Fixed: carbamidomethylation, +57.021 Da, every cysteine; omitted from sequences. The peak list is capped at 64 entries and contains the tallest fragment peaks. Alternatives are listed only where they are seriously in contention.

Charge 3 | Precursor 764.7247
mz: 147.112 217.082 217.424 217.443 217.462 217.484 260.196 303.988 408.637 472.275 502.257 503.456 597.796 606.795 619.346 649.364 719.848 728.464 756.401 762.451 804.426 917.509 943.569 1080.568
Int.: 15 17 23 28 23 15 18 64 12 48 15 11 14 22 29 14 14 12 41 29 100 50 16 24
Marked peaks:
* 147.112 = y1 +K
* 260.196 = y2 +I
* 472.275 = y4 +PD
* 619.346 = y5 +F
* 804.426 = y7 +GQ
* 917.509 = y8 +L
* 1080.568 = y9 +Y
* 649.364 = b6
* 762.451 = b7 +I
* 606.795 = b11++
* 597.796 = b11-H2O++
* 217.082 = int(DT)
Candidate: LVDHALISM(ox)DTYLGQFPDIK
Chance of being right: 0.90
Mods: oxidation on M9
Formula: C104H162N24O32S
Precursor mass error: +0.7 ppm
Cleavages seen: 9 of 19
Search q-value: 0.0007
Protein match: Myc box-dependent-interacting protein 1 (bin1a, A0A8M3B2G2)
Protein's organism: Danio rerio
Neutral mass: 2291.152 Da
Order taken from the database: L1-L6, S8-T11, G14-Q15, P17-D18

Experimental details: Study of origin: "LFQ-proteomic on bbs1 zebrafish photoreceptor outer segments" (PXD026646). The sample was taken from Danio rerio. Sample details: material: photoreceptor outer segments (retina); genotype: wild type sibling; time: adult, 5 months; extract: sucrose gradient enriched outer segments. Peptides were generated by digestion with trypsin. The fragmentation method was HCD, and the measurements were made on Q Exactive HF.